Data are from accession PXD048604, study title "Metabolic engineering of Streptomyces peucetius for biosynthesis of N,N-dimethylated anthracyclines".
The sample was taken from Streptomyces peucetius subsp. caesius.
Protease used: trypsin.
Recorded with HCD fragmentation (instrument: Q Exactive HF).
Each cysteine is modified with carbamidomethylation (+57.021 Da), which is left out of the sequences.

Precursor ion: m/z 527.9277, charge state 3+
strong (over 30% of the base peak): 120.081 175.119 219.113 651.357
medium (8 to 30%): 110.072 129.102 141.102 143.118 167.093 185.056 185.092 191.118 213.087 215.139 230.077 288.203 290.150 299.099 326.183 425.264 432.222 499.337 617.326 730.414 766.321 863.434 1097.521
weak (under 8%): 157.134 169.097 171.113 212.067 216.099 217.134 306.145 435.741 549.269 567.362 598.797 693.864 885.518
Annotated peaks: 110.072 -> H immonium | 120.081 -> F immonium | 175.119 -> y1 | 185.092 -> internal-PD-CO | 191.118 -> internal-AF-CO | 212.067 -> b2-H2O | 213.087 -> internal-PD | 219.113 -> internal-AF | 230.077 -> b2 | 290.150 -> internal-AFA | 299.099 -> b3-H2O | 306.145 -> internal-SAF | 326.183 -> y5++ | 425.264 -> y3 | 432.222 -> y7++ | 651.357 -> y5 | 863.434 -> y7
Assignment: DNSAFALPDPEIHR, good
Modifications: none
Elemental formula: C69H104N20O23
Precursor error: +1.9 ppm
Cleavages seen: 5 of 13
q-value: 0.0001
Order taken from the database: D1-N2, S3-L7, P8-D9, P10-E11, I12-H13